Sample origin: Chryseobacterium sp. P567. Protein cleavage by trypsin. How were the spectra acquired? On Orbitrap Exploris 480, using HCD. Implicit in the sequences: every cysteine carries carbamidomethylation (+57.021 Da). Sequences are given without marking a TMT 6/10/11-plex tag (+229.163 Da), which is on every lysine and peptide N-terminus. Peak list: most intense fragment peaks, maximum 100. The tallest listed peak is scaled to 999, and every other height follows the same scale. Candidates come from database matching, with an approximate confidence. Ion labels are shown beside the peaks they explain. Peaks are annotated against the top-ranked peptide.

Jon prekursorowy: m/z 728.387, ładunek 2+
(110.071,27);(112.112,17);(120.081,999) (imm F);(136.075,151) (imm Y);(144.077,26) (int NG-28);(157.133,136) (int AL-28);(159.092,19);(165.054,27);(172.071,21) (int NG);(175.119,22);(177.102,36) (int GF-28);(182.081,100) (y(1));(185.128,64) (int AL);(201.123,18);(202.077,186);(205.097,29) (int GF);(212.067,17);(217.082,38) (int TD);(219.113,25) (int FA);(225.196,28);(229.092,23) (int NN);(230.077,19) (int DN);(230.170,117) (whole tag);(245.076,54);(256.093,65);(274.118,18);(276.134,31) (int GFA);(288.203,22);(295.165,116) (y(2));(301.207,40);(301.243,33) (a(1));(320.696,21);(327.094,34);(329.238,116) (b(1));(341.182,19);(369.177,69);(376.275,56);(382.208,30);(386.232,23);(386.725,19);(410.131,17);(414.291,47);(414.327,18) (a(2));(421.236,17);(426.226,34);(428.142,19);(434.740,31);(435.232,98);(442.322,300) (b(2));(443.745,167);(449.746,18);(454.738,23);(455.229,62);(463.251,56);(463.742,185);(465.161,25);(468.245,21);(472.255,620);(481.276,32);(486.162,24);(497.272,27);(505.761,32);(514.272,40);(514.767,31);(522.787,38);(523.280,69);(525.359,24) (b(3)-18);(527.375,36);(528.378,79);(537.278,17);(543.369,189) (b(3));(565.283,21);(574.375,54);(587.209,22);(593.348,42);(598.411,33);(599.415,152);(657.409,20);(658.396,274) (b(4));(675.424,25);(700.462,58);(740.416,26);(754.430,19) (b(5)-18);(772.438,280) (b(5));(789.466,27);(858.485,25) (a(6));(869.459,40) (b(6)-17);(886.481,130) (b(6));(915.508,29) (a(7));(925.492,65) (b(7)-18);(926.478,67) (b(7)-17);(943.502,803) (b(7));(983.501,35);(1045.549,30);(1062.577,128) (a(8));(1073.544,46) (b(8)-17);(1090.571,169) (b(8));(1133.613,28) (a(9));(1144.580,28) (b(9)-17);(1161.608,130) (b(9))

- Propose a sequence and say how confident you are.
  VITDNNGFALY 0.99

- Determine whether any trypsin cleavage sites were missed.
  No site was missed.